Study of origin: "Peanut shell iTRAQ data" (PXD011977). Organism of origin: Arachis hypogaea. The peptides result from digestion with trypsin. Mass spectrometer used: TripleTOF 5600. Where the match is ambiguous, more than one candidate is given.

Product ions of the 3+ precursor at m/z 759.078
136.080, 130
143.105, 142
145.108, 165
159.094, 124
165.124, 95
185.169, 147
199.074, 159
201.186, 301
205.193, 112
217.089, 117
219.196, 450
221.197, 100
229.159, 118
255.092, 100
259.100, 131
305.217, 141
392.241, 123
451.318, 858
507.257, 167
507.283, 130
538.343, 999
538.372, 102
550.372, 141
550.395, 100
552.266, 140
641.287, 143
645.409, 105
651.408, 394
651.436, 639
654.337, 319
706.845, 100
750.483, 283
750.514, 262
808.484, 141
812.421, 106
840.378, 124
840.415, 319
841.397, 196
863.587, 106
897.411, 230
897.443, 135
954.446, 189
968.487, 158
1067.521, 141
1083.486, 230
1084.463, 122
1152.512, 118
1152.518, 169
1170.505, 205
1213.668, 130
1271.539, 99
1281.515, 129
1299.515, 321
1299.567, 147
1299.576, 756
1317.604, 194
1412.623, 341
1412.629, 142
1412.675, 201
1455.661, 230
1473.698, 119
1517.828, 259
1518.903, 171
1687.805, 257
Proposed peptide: [+304.2054]-SDFWGGESELLVLSK[+304.2054]
Match probability: 99%
Modifications: an iTRAQ 8-plex tag on the N-terminus and an iTRAQ 8-plex tag on K15; Calculated monoisotopic mass: 2274.2357 Da; Matched intensity: 40%; Backbone bonds with an ion: 12 of 14
Explained peaks: 451.318 -> y1 +K[+304.2054], 538.343 -> y2 +S, 651.436 -> y3 +L, 750.514 -> y4 +V, 863.587 -> y5 +L, 392.241 -> b1 +[+304.2054]-S, 654.337 -> b3 +DF, 840.415 -> b4 +W, 897.443 -> b5 +G, 954.446 -> b6 +G, 1083.486 -> b7 +E, 1299.576 -> b9 +SE, 1412.675 -> b10 +L, 1152.518 -> b8-H2O, 812.421 -> a4, 159.094 -> imm W